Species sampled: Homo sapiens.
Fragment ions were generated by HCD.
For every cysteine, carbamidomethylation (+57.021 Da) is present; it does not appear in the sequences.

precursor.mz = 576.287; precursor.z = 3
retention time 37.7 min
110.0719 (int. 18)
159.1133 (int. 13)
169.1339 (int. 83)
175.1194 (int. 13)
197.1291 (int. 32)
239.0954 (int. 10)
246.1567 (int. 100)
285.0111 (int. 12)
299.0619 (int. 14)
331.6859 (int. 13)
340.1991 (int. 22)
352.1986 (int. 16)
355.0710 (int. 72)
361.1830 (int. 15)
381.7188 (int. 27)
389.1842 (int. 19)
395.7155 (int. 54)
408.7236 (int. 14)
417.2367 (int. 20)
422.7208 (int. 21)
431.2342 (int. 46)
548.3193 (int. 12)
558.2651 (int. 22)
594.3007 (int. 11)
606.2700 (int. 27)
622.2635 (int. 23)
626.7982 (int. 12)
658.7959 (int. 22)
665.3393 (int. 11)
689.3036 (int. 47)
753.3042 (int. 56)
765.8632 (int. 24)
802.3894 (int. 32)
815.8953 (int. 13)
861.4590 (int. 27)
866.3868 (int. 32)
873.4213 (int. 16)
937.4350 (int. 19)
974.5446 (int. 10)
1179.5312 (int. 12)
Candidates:
- PVTLHNQALMNM(ox)DAR [65%]
- PVTLHNQALM(ox)NMDAR [35%]
Fragment assignments under the best match: 110.0719: Imm-H | 169.1339: a2 | 175.1194: y1 | 197.1291: b2 | 246.1567: y2 | 331.6859: b6 2+ | 352.1986: int. TLH | 361.1830: y3 | 395.7155: b7 2+ | 422.7208: b8-NH3 2+ | 431.2342: b8 2+ | 548.3193: b5 | 558.2651: y5-CH4SO | 622.2635: y5 | 626.7982: y11-CH4SO 2+ | 658.7959: y11 2+ | 689.3036: y6-CH4SO | 753.3042: y6 | 765.8632: y13 2+ | 802.3894: y7-CH4SO | 861.4590: b8 | 866.3868: y7 | 873.4213: y8-CH4SO | 974.5446: b9 | 1179.5312: y10